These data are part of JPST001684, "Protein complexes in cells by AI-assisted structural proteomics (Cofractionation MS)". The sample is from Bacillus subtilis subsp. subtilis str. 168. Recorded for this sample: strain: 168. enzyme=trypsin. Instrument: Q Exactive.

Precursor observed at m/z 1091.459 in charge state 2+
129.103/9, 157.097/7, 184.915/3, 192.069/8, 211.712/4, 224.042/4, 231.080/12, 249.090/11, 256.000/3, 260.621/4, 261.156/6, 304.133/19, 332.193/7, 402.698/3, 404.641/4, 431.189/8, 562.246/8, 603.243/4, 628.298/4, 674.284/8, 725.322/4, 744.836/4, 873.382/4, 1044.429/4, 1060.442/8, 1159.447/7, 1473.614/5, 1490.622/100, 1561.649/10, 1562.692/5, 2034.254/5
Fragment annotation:
m/z 261.156: y2
m/z 332.193: y3
m/z 562.246: y5
m/z 1060.442: y9
m/z 1490.622: y13
m/z 1561.649: y14
m/z 157.097: b2
m/z 304.133: b3
m/z 1473.614: y13-NH3
m/z 603.243: b6-H2O
m/z 628.298: b7-CH4SO
m/z 674.284: b7-H2O
m/z 129.103: a2
m/z 231.080: int(M[+15.9949]T-H2O)
m/z 249.090: int(M[+15.9949]T)
m/z 431.189: int(PGFE)
What it could be:
  GVM[+15.9949]TSEAPGFEGMFYDDANK (fairly confident, 90%)
Elemental formula: C94H136N22O34S2 | Monoisotopic mass: 2180.9031 Da | Intensity explained: 77% | Order taken from the database: G1-V2, T4-E6, P8-E11, G12-Y15, N19-K20